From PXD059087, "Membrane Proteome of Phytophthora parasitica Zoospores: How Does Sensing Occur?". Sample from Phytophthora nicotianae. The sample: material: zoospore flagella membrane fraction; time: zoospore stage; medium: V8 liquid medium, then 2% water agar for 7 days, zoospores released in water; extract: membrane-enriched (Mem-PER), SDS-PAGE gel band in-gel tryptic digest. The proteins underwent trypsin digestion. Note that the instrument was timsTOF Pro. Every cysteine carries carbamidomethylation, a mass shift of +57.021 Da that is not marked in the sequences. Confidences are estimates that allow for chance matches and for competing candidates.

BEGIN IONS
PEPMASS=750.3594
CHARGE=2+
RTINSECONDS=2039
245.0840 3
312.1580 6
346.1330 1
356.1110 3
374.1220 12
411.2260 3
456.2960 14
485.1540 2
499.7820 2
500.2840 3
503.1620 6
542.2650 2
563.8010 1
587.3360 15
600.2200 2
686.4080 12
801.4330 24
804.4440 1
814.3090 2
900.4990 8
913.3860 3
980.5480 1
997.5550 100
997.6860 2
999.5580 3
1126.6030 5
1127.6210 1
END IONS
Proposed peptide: (ac)-SDEEPVDVMPAIR
Est. probability: 0.99
Elemental formula: C63H102N16O24S
Mass error: +4.6 ppm
Matched intensity: 94%
Cleavages seen: 7 of 12
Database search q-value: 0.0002
Neutral mass: 1498.704 Da
Fragment annotation: 312.1580: PVD internal, 346.1330: a3, 356.1110: b3-H2O, 374.1220: b3, 411.2260: PVDV internal, 456.2960: y4, 485.1540: b4-H2O, 503.1620: b4, 542.2650: PVDVM internal, 563.8010: y10 2+, 587.3360: y5, 600.2200: b5, 686.4080: y6, 801.4330: y7, 814.3090: b7, 900.4990: y8, 913.3860: b8, 980.5480: y9-NH3, 997.5550: y9, 1126.6030: y10